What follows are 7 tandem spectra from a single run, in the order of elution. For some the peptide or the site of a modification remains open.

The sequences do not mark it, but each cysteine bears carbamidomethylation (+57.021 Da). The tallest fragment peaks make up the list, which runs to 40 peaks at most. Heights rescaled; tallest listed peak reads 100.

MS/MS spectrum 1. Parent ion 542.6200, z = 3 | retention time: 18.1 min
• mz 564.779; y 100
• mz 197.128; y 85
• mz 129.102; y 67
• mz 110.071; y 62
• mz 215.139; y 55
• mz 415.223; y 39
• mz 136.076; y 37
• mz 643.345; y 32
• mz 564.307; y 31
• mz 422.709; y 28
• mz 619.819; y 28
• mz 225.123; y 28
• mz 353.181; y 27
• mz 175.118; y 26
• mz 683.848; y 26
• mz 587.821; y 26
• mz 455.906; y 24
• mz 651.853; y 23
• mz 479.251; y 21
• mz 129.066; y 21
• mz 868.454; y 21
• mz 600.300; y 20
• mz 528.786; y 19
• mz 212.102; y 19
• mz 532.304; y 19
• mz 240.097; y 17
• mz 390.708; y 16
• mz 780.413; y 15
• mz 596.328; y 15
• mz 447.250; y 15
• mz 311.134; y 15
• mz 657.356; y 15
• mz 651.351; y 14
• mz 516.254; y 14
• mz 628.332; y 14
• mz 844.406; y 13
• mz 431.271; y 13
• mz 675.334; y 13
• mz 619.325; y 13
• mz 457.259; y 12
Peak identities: immonium H = 110.071, y1-H2O = 129.102, a2 = 215.139, b2-H2O = 225.123, b3-H2O = 353.181, y6-CH4SO++ = 390.708, y6++ = 422.709, y3 = 431.271, y7-CH4SO++ = 447.250, y7++ = 479.251, y8++ = 528.786, y9-CH4SO++ = 532.304, y9++ = 564.307, y10-H2O++ = 619.325, y10-NH3++ = 619.819, y10++ = 628.332, b6-H2O = 651.351, y11-NH3++ = 683.848, y6-CH4SO = 780.413, y6 = 844.406
Likeliest peptide: ELQQAVLHM[+15.9949]EQRK (99%)

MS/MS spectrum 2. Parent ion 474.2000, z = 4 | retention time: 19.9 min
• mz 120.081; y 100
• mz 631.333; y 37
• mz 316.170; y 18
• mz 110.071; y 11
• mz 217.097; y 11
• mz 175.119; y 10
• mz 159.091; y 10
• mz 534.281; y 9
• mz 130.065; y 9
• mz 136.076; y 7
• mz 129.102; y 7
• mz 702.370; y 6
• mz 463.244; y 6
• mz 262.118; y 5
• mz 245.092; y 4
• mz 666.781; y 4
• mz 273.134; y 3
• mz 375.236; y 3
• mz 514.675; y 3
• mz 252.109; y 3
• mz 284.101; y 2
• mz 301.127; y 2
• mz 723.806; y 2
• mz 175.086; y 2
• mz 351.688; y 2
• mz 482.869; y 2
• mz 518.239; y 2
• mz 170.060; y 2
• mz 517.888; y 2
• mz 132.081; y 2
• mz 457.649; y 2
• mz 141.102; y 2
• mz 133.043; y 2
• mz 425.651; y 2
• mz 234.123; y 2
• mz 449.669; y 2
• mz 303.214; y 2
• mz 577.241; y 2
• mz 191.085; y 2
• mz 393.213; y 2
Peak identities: immonium H = 110.071, immonium F = 120.081, immonium C(cam) = 133.043, immonium W = 159.091, y1 = 175.119, a2 = 234.123, b2-NH3 = 245.092, int(NH) = 252.109, b2 = 262.118, int(NW-CO) = 273.134, int(NW) = 301.127, y2 = 303.214, y5++ = 316.170, y6++ = 351.688, b7-H2O++ = 449.669, y3 = 463.244, y12+++ = 482.869, y9++ = 518.239, y4 = 534.281, y5 = 631.333, y11++ = 666.781, y6 = 702.370, y12++ = 723.806
Likeliest peptide: FNWNHCGEM[+15.9949]APACKR (90%)

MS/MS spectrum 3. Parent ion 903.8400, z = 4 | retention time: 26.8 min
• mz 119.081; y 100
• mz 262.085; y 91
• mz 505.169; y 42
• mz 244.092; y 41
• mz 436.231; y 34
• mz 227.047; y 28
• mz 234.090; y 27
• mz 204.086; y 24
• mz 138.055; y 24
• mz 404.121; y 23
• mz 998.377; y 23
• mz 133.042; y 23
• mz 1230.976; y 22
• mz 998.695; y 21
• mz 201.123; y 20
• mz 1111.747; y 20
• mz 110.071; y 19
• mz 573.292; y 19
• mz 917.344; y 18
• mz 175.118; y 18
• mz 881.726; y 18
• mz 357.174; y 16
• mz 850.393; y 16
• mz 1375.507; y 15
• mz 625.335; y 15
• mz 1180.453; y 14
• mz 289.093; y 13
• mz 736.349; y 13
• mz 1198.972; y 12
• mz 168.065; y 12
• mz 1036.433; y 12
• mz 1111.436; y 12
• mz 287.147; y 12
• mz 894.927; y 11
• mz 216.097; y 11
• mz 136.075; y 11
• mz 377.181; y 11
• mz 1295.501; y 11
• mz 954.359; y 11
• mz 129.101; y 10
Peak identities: immonium H = 110.071, immonium C(cam) = 133.042, immonium Y = 136.075, y1 = 175.118, a2 = 234.090, b2 = 262.085, y5++ = 287.147, int(QDI) = 357.174, int(CQD) = 404.121, y4 = 436.231, b4 = 505.169, y5 = 573.292, y6 = 736.349, y7 = 850.393
Likeliest peptide: TCQDINECETTN[+0.9840]ECREDEMCWNYHGGFR (35%); TCQDIN[+0.9840]ECETTNECREDEMCWNYHGGFR (35%); TCQDINECETTNECREDEMCWNYHGGFR via the M+1 peak (10%)

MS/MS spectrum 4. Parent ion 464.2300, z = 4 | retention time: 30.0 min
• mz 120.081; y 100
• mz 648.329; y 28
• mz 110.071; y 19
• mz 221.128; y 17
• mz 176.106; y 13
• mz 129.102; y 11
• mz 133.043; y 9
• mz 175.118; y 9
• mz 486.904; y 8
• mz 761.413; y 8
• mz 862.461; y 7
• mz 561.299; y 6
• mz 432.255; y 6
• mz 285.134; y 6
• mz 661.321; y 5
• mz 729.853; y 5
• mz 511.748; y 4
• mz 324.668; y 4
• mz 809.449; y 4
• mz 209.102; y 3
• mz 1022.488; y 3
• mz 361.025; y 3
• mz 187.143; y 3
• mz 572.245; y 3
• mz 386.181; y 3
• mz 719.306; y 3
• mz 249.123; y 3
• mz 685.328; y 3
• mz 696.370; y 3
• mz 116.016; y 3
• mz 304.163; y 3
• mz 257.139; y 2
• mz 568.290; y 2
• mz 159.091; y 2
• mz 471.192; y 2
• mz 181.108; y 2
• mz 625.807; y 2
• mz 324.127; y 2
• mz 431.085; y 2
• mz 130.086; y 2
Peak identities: immonium H = 110.071, immonium F = 120.081, immonium C(cam) = 133.043, y1 = 175.118, int(HA-CO) = 181.108, int(HA) = 209.102, a2 = 221.128, b2 = 249.123, int(FH-CO) = 257.139, int(FH) = 285.134, y2 = 304.163, int(HAD) = 324.127, y5++ = 324.668, int(TFH) = 386.181, y3 = 432.255, y12+++ = 486.904, y8++ = 511.748, y4 = 561.299, y9++ = 568.290, y10++ = 625.807, y5 = 648.329, y11++ = 661.321, b6 = 719.306, y12++ = 729.853, y6 = 761.413, y7 = 862.461, y8 = 1022.488
Likeliest peptide: FTFHADICTLSEKER (90%)

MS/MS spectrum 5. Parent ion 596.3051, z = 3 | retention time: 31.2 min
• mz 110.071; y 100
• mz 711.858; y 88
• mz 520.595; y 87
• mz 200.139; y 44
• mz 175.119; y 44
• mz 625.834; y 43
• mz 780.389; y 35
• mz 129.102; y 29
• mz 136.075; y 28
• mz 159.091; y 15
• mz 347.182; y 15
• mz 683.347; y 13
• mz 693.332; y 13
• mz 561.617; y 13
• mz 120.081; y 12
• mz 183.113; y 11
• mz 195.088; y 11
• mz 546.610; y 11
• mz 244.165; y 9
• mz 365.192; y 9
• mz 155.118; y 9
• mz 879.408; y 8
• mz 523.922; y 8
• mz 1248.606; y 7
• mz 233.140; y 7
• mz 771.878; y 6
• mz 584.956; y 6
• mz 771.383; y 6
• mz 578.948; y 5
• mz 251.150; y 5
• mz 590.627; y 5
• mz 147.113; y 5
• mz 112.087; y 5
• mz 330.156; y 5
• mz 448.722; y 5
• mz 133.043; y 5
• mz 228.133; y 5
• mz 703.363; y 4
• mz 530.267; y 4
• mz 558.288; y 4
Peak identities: immonium H = 110.071, immonium R-NH3 = 112.087, immonium Y = 136.075, immonium W = 159.091, y1 = 175.119, int(HG) = 195.088, a2 = 200.139, b2 = 228.133, int(LH) = 251.150, b3-H2O = 347.182, b3 = 365.192, y6++ = 448.722, y13+++ = 520.595, y4-NH3 = 530.267, y14+++ = 558.288, parent-NH3+++ = 590.627, y10++ = 625.834, y11++ = 683.347, y5-NH3 = 693.332, y12++ = 711.858, y13-H2O++ = 771.383, y13-NH3++ = 771.878, y13++ = 780.389, y6-NH3 = 879.408
Likeliest peptide: NLHGDGIALWYTRDR (90%)

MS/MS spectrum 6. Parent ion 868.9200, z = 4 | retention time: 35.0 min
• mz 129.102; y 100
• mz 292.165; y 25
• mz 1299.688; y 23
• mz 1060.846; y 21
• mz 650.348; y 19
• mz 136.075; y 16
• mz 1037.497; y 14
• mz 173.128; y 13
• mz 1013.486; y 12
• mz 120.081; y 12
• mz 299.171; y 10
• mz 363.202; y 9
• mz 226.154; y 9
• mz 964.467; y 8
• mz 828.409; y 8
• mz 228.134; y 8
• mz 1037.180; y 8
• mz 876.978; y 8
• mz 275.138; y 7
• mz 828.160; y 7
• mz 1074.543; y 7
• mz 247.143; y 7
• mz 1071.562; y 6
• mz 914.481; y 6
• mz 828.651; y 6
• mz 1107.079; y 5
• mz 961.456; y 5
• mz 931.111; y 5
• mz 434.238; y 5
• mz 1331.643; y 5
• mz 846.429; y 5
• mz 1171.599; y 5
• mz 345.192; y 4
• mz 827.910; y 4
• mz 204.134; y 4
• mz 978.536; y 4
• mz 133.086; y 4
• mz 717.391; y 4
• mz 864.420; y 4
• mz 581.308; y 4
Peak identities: immonium F = 120.081, y1-H2O = 129.102, immonium Y = 136.075, y2 = 204.134, int(PK) = 226.154, b2-NH3 = 275.138, b2 = 292.165, b3-H2O = 345.192, b3 = 363.202, b4 = 434.238, b5 = 581.308, y11++ = 650.348, y6 = 717.391, y7 = 846.429, parent-H2O++++ = 864.420, y16++ = 914.481, y24+++ = 931.111, y8 = 961.456, y17++ = 978.536, y27+++ = 1037.497, y19++ = 1071.562, y9 = 1074.543, y20++ = 1107.079, y21++ = 1171.599, y11 = 1299.688, y23++ = 1331.643
Likeliest peptide: YKAAFTECCQ[+0.9840]AADKAACLLPKLDELRDEGK (95%)

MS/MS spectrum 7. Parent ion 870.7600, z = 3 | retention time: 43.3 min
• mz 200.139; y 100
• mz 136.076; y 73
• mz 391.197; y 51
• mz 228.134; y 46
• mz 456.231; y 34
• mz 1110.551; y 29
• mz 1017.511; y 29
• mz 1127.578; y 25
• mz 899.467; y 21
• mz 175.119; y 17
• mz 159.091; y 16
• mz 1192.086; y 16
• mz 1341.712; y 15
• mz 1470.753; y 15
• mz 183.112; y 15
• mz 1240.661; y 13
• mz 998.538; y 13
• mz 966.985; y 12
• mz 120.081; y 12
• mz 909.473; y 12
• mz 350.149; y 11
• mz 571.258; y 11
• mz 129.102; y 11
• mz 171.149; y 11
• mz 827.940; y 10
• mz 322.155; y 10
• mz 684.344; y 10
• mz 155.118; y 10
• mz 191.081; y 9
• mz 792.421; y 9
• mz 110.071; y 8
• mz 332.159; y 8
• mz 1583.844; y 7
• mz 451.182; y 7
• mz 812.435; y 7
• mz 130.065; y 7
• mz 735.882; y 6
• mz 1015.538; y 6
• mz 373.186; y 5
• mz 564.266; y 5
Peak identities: immonium H = 110.071, immonium Y = 136.076, immonium W = 159.091, y1 = 175.119, a2 = 200.139, b2 = 228.134, int(YW-CO) = 322.155, int(YW) = 350.149, b3-H2O = 373.186, b3 = 391.197, int(TDYA) = 451.182, y4 = 456.231, y5 = 571.258, y6 = 684.344, y13++ = 735.882, y14++ = 792.421, y7 = 812.435, y15++ = 827.940, y8 = 899.467, y16++ = 909.473, y17++ = 966.985, y9 = 998.538, y18++ = 1017.511, y19++ = 1110.551, y10 = 1127.578, y20++ = 1192.086, y11 = 1240.661, y12 = 1341.712, y13 = 1470.753, y14 = 1583.844
Likeliest peptide: NLYWTDYALETIEVSKIDGSHR (90%)

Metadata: The sample is from Homo sapiens. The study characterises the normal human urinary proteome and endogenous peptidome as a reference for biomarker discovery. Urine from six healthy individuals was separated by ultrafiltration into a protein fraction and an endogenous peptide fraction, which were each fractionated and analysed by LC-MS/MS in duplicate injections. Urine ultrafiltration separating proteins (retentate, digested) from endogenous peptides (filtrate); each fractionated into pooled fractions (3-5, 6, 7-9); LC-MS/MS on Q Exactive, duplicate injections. Conditions of this sample: material: urine; clinical group: healthy; extract: protein fraction (ultrafiltration retentate, digested); fraction: fraction 7-9; method: LC-MS/MS, Q Exactive. The technique used to fragment the peptides was HCD.